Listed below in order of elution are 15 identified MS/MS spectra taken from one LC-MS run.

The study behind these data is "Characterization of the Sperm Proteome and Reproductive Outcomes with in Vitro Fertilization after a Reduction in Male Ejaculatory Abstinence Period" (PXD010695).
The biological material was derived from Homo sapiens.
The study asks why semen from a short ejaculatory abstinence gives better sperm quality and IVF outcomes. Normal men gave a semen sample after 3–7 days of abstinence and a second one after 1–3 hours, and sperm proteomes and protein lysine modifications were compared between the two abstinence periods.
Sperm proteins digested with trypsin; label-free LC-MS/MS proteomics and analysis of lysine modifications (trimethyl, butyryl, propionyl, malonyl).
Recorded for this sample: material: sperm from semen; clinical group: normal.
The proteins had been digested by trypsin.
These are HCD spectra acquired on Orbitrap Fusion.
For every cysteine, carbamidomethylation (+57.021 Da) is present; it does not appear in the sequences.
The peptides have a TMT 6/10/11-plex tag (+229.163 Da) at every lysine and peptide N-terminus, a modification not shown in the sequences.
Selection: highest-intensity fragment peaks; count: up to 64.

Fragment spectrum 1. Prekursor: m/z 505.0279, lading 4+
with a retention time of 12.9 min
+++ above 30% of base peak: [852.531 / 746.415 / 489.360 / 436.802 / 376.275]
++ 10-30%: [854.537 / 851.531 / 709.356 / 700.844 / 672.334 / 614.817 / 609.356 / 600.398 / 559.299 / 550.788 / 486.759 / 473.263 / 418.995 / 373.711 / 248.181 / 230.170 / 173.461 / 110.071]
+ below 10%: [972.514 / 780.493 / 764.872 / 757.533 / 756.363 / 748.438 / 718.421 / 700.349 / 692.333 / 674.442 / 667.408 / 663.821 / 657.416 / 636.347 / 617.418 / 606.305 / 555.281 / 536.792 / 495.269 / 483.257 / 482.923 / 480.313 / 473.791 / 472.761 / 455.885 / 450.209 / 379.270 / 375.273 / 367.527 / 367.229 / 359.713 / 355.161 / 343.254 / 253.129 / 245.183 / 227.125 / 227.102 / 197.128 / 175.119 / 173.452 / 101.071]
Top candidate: HLEHPEQQDGQLK
Conf.: very strong
Annotated peaks:
376.28: y1
489.36: y2
746.42: b4
230.17: tag ion
550.79: b7^2
486.76: b6^2
609.36: b3
700.84: b10^2
672.33: b9^2
373.71: b4^2
614.82: b8^2
110.07: immonium H
600.40: y3-NH3
657.42: y4-NH3
718.42: a4
764.87: b11^2
101.07: immonium Q
367.23: b1
355.16: internal PEQ
636.35: y9^2
245.18: y2^2
367.53: b7^3
972.51: b6
692.33: b10-NH3^2
227.10: internal PE
756.36: b11-NH3^2
617.42: y3
480.31: b2
674.44: y4
663.82: b9-NH3^2
606.31: b8-NH3^2

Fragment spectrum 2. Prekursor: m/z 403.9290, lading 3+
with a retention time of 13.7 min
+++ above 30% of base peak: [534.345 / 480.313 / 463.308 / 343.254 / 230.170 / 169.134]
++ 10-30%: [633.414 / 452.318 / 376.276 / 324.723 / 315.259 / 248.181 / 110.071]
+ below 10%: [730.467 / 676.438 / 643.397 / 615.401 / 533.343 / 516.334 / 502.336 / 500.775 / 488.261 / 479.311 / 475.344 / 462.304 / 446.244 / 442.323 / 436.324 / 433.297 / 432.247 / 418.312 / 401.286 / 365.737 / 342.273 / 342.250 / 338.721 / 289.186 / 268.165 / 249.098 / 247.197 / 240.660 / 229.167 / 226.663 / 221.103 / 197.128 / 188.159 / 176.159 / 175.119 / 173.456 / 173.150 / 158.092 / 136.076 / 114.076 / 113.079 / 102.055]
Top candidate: IHPVASK
Conf.: very strong
Annotated peaks:
480.31: b2
534.35: y3
343.25: b1
169.13: internal PV-CO
230.17: tag ion
463.31: y2
110.07: immonium H
633.41: y4
315.26: a1
376.28: y1
452.32: a2
240.66: b2^2
197.13: internal PV
730.47: y5
289.19: b3^2
516.33: y3-H2O
268.17: internal PVA
365.74: y5^2
676.44: b4
462.30: b2-H2O
615.40: y4-H2O
338.72: b4^2

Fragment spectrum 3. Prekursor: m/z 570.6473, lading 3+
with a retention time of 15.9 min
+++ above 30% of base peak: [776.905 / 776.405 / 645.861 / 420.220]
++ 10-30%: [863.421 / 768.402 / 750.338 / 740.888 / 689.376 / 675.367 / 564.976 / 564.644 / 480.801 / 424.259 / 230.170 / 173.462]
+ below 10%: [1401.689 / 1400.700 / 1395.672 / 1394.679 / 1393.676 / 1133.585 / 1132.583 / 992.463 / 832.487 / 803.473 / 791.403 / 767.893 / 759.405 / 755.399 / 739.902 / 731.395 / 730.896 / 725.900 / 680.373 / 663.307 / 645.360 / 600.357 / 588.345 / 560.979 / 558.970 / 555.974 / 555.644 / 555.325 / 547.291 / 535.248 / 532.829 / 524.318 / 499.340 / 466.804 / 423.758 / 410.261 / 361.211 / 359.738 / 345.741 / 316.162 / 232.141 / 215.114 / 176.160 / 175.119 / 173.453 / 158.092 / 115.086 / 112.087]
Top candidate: MKELSQDSTGR
Conf.: very strong
Annotated peaks:
645.86: b7^2
420.22: y4
424.26: b3^2
564.98: prec-NH3^3
750.34: y7
480.80: b4^2
230.17: tag ion
689.38: b8^2
564.64: prec-H2O^3
675.37: y10^2
863.42: y8
175.12: y1
524.32: b5^2
739.90: b9^2
215.11: y2-NH3
158.09: y1-NH3
680.37: b8-H2O^2
588.35: b6^2
535.25: y5
731.40: b9-H2O^2 13C
759.41: b10-H2O^2
359.74: b2^2
992.46: y9
663.31: y6
730.90: b9-H2O^2
361.21: b1
112.09: immonium R-NH3
316.16: y3-NH3
232.14: y2

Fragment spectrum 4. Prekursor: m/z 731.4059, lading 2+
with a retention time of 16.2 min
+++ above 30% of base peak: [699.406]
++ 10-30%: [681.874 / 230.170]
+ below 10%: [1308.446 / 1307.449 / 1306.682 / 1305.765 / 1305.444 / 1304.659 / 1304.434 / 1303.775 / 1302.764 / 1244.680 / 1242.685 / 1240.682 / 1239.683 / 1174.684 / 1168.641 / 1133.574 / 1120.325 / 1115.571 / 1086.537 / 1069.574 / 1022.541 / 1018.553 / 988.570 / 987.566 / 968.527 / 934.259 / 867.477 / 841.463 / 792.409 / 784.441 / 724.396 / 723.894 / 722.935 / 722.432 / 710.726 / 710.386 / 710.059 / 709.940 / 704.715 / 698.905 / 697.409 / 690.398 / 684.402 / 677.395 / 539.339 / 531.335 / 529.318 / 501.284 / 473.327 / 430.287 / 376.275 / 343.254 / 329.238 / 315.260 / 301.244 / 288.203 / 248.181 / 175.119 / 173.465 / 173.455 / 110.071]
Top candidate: VTTM[Oxidation]SSAYK
Conf.: strong
Annotated peaks:
699.41: prec-CH4SO^2
230.17: tag ion
1069.57: y8-CH4SO
329.24: b1
301.24: a1
376.28: y1
1133.57: y8
539.34: y2
430.29: b2
784.44: y5
968.53: y7-CH4SO
867.48: y6-CH4SO
697.41: y4
531.34: b3
1086.54: b8
1022.54: b8-CH4SO
1115.57: y8-H2O

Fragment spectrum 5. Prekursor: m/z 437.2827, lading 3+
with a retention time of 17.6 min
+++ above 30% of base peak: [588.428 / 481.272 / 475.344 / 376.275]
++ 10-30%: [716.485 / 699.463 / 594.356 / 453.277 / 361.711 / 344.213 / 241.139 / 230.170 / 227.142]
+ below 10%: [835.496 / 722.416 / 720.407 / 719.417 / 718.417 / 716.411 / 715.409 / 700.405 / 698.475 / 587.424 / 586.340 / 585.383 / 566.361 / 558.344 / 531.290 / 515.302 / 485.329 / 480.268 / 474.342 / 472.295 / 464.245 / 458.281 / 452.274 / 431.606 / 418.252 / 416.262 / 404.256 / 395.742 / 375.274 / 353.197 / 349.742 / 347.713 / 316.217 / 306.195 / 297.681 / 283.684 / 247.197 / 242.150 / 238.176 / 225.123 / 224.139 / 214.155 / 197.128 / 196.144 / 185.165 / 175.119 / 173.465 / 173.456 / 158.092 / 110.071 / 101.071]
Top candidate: NHIQLVK
Conf.: very strong
Annotated peaks:
481.27: b2
376.28: y1
475.34: y2
588.43: y3
453.28: a2
344.21: b1
594.36: b3
361.71: b4^2
716.49: y4
699.46: y4-NH3
241.14: b2^2
230.17: tag ion
110.07: immonium H
297.68: b3^2
722.42: b4
242.15: internal IQ
566.36: a3
464.25: b2-NH3
698.48: y4-H2O
214.16: internal IQ-CO
418.25: b5^2
316.22: a1
431.61: prec-NH3^3
353.20: b4-NH3^2
835.50: b5
238.18: y2^2
101.07: immonium Q

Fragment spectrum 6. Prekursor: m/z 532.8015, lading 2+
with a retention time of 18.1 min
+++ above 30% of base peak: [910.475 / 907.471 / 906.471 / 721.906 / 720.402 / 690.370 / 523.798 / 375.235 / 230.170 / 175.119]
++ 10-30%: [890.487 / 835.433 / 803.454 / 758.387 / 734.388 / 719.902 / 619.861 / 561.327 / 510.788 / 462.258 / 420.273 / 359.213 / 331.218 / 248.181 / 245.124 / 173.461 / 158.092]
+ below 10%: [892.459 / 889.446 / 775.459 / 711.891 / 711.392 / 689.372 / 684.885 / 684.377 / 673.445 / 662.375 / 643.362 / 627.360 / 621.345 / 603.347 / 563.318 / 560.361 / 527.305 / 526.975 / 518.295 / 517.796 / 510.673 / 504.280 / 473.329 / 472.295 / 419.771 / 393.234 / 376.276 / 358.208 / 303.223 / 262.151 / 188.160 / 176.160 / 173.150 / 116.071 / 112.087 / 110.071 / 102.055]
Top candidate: TMVEISR
Conf.: very strong
Annotated peaks:
690.37: b4
230.17: tag ion
175.12: y1
523.80: prec-H2O^2
375.24: y3
561.33: b3
803.45: b5
245.12: y2-NH3
890.49: b6
734.39: y6
462.26: b2
331.22: b1
158.09: y1-NH3
662.38: a4
603.35: y5
112.09: immonium R-NH3
358.21: y3-NH3
303.22: a1
262.15: y2
504.28: y4
102.06: immonium E
775.46: a5

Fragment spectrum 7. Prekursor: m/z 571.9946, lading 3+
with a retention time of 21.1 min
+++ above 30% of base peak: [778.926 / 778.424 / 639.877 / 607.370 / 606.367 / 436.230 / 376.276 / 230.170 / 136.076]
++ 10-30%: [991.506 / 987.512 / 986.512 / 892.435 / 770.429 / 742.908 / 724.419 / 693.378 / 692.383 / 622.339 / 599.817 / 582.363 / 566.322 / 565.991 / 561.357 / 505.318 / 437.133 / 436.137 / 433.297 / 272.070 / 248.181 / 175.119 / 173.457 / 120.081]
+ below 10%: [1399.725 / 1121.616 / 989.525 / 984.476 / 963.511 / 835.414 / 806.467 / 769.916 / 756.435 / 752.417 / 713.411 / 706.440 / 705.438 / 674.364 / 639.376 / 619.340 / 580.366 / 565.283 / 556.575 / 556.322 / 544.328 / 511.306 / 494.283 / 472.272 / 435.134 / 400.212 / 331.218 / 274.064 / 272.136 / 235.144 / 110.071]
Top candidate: TYQAIKDFNR
Conf.: very strong
Annotated peaks:
639.88: b7^2
136.08: immonium Y
436.23: y3
230.17: tag ion
175.12: y1
770.43: b9^2
566.32: prec-NH3^3
693.38: b4
692.38: y9^2
582.36: b6^2
622.34: b3
120.08: immonium F
565.99: prec-H2O^3
331.22: b1
494.28: b2
511.31: y6^2
713.41: b8^2
272.14: y2-NH3
806.47: b5

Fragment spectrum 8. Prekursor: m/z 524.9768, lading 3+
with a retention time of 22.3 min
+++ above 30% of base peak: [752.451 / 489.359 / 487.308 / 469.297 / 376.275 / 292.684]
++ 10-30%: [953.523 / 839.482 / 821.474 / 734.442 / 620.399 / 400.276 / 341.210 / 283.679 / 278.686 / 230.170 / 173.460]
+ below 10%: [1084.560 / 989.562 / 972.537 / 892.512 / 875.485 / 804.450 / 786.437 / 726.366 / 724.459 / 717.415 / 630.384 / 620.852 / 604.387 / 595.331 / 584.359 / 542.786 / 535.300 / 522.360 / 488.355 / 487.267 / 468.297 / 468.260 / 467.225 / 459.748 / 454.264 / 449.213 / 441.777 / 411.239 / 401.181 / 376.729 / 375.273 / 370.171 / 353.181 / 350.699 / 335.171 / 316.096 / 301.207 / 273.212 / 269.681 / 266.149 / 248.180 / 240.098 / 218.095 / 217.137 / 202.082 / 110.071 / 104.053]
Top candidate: AVSPPASNMLK
Conf.: very strong
Annotated peaks:
489.36: y2
376.28: y1
487.31: b3
469.30: b3-H2O
752.45: b6
620.40: y3
821.47: y5
953.52: b8
839.48: b7
400.28: b2
734.44: y4
230.17: tag ion
804.45: y5-NH3
202.08: internal SN
104.05: immonium M
892.51: y6
724.46: a6
301.21: b1
411.24: y5^2
875.49: y6-NH3
972.54: y7-NH3
717.42: y4-NH3
467.23: internal PPASN
266.15: internal PPA
584.36: b4
989.56: y7
535.30: y8-NH3^2
353.18: internal SPPA
273.21: a1
370.17: internal PASN
1084.56: b9

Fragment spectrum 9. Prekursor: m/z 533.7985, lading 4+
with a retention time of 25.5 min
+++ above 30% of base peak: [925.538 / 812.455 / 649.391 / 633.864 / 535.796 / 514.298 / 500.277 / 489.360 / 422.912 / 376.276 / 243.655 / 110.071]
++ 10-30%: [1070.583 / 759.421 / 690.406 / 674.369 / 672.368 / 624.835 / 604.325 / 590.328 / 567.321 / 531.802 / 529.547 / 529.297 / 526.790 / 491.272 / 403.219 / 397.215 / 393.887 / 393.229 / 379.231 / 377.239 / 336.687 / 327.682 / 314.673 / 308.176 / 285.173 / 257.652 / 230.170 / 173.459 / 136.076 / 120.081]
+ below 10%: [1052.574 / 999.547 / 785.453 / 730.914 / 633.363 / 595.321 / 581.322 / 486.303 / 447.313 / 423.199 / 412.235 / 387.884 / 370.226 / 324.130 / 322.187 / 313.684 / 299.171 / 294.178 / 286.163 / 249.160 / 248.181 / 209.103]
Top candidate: FHTGLVDAHLYCLK
Conf.: very strong
Annotated peaks:
812.46: y4
649.39: y3
110.07: immonium H
376.28: y1
489.36: y2
500.28: b7^2
514.30: b2
925.54: y5
535.80: b8^2
1070.58: b8
336.69: b4^2
377.24: b1
257.65: b2^2
491.27: b7-H2O^2
327.68: b4-H2O^2
526.79: b8-H2O^2
604.33: b9^2
136.08: immonium Y
403.22: b9^3
230.17: tag ion
674.37: y9^2
759.42: y11^2
393.23: b5^2
308.18: b3^2
529.55: prec-NH3^4
529.30: prec-H2O^4
567.32: y7^2
624.84: y8^2
120.08: immonium F
531.80: y6^2
672.37: b4
209.10: internal AH
999.55: b7
595.32: b9-H2O^2
486.30: a2
785.45: b5
730.91: y10^2
324.13: internal DAH
299.17: b3-H2O^2
1052.57: b8-H2O
322.19: internal AHL
423.20: internal VDAH

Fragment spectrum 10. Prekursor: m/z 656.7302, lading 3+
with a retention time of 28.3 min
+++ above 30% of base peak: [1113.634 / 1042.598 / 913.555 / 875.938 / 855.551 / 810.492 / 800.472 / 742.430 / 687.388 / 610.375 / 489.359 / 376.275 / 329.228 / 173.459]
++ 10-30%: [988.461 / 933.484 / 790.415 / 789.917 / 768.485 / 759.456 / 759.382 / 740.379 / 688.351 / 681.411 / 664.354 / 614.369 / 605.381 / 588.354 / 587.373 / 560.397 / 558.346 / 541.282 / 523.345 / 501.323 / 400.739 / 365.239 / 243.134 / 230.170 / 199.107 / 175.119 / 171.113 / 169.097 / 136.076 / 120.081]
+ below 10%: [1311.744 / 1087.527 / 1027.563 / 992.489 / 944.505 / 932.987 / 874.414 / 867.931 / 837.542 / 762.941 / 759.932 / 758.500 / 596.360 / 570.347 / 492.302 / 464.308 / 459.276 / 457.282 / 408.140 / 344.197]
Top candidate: TQVELLEAPTPALK
Conf.: very strong
Annotated peaks:
800.47: b5
687.39: b4
855.55: y6
1042.60: b7
376.28: y1
329.23: y4^2
1113.63: b8
913.56: b6
489.36: y2
560.40: y3
171.11: internal PT-CO
230.17: tag ion
169.10: internal AP
199.11: internal PT
243.13: internal EL
558.35: b3
459.28: b2
837.54: y6-H2O
1311.74: b10
758.50: y5

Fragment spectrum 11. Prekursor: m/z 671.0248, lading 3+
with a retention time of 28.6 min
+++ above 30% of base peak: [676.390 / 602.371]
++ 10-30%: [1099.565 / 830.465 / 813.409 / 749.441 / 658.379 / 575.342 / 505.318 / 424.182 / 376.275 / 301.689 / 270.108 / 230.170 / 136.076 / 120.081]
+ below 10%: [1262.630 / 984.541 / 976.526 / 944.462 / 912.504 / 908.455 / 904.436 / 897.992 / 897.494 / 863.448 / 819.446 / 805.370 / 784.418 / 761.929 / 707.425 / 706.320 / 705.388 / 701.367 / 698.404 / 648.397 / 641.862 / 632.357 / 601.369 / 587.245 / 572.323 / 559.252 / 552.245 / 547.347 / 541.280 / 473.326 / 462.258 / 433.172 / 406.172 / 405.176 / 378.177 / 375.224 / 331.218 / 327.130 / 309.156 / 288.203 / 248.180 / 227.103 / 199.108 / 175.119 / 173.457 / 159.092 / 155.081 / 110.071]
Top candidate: TMLTPGPGDYFPEK
Conf.: very strong
Annotated peaks:
602.37: y3
676.39: b4
424.18: internal PGPGD
376.28: y1
301.69: y3^2
1099.57: b9
575.34: b3
830.47: b6
505.32: y2
749.44: y4
136.08: immonium Y
120.08: immonium F
658.38: b4-H2O
270.11: internal PGD
230.17: tag ion
462.26: b2
1262.63: b10
912.50: y5
648.40: a4
327.13: internal GPGD
984.54: b8
587.25: internal PGPGDY
155.08: internal PG
547.35: a3
199.11: internal TP
433.17: internal PGDY
309.16: internal PGPG
375.22: y4^2
227.10: internal PE
331.22: b1

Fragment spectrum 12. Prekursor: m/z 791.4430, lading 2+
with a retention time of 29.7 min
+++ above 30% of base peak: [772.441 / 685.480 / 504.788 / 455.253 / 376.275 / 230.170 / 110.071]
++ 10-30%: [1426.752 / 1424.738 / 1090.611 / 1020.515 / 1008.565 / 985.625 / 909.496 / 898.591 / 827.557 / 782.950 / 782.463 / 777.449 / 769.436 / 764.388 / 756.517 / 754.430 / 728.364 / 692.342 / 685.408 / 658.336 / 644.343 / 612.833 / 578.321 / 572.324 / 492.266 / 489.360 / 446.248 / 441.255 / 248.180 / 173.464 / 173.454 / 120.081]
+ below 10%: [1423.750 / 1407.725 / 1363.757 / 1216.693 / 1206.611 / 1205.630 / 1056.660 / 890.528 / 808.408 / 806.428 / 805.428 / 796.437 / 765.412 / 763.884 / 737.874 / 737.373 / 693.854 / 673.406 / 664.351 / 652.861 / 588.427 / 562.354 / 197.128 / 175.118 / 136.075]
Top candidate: FDAEISQWK
Conf.: strong
Annotated peaks:
376.28: y1
230.17: tag ion
492.27: b2
777.45: y4
1090.61: y7
692.34: b4
1020.52: b7
120.08: immonium F
1205.63: y8
1206.61: b8
890.53: y5
562.35: y2
805.43: b5
664.35: a4

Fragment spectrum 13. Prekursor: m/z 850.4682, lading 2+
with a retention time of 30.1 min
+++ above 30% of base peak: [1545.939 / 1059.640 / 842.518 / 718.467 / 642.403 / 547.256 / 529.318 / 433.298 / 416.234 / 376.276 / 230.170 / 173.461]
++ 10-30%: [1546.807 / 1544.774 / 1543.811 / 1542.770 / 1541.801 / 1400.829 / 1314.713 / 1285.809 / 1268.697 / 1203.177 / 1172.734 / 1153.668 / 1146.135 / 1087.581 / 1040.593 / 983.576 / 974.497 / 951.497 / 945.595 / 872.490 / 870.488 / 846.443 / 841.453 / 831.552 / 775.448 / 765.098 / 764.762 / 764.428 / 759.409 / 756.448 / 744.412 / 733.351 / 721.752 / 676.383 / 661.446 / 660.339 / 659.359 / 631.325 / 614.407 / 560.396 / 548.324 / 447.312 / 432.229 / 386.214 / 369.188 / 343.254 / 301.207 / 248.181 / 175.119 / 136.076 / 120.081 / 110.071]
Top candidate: SDDSVIQLLNPNR
Conf.: strong
Annotated peaks:
230.17: tag ion
547.26: b3
1153.67: y10
733.35: b5
974.50: b7
841.45: prec-H2O^2
432.23: b2
175.12: y1
1314.71: b10
846.44: b6
369.19: y3-NH3
1268.70: y11
1087.58: b8
386.21: y3
Likely interfering peptide: ADLINNLGTIAK [z=2] - y1 376.28, b2 416.23, y2 447.31, b3 529.32, y3 560.40, b4 642.40, y4 661.45, y5 718.47, b5 756.45, y6 831.55, b6 870.49, y7 945.60, b7 983.58, b8 1040.59, y8 1059.64, y10 1285.81, y11 1400.83

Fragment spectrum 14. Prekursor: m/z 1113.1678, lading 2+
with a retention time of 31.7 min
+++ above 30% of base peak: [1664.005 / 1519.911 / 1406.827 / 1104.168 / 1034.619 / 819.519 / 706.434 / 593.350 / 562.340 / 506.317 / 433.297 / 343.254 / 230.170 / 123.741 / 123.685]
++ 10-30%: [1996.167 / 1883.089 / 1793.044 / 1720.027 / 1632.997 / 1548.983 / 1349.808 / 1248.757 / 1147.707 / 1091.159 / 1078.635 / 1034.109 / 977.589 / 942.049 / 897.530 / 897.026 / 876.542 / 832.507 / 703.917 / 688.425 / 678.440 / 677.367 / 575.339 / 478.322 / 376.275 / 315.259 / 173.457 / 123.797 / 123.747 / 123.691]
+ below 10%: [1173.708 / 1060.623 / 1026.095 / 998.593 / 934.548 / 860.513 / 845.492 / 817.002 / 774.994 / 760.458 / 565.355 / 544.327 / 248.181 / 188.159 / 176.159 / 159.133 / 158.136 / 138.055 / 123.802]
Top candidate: LYSILGTTLKDEGK
Conf.: very strong
Annotated peaks:
230.17: tag ion
1406.83: y9
706.43: b4
593.35: b3
562.34: y3
1104.17: prec-H2O^2
819.52: b5
1519.91: y10
343.25: b1
506.32: b2
1034.62: y5
1664.01: b11
433.30: y2
315.26: a1
677.37: y4
832.51: b11^2
1720.03: y12
1883.09: y13
1248.76: y7
876.54: b6
942.05: y13^2
1147.71: y6
678.44: a4
977.59: b7
688.43: b4-H2O
1349.81: y8
376.28: y1
703.92: y9^2
1633.00: y11
897.53: b12^2 13C
1793.04: b12
1548.98: b10
1078.64: b8
478.32: a2
897.03: b12^2
575.34: b3-H2O
860.51: y12^2
760.46: y10^2
565.36: a3
1060.62: b8-H2O
774.99: b10^2
1173.71: b9-H2O
817.00: y11^2
544.33: y3-H2O

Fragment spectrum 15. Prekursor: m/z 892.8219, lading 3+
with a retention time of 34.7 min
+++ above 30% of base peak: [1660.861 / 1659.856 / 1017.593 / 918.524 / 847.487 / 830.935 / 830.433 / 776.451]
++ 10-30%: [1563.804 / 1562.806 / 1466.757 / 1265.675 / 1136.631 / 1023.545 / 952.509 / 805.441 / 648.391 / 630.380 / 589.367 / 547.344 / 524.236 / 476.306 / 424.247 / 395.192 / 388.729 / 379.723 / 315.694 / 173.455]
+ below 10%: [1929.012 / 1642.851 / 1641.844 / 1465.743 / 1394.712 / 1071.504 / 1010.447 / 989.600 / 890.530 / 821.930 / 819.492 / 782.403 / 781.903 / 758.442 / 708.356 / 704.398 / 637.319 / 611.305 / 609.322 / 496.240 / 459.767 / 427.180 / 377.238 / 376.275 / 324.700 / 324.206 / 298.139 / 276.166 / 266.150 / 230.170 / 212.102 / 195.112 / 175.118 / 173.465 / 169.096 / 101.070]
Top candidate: FVATQAAVPPAEELAFTDSLITR
Conf.: very strong
Annotated peaks:
830.94: y15^2 13C
918.52: b7
1660.86: y15 13C
830.43: y15^2
1017.59: b8
847.49: b6
1659.86: y15
776.45: b5
1023.55: y9
589.37: y5
547.34: b3
952.51: y8
1563.80: y14 13C
1562.81: y14
648.39: b4
805.44: y7
524.24: internal PPAEE
1136.63: y10
630.38: b4-H2O
476.31: b2
1466.76: y13 13C
395.19: internal PPAE
1265.68: y11
637.32: internal PPAEEL
989.60: a8
1465.74: y13
377.24: b1
266.15: internal PPA
427.18: internal PAEE
782.40: y14^2 13C
1642.85: y15-H2O 13C
704.40: y6
1394.71: y12
175.12: y1
890.53: a7
298.14: internal PAE
169.10: internal PA
758.44: b5-H2O
195.11: internal PP
101.07: immonium Q
611.31: internal PAEELA
781.90: y14^2
230.17: tag ion
276.17: y2
1641.84: y15-H2O
819.49: a6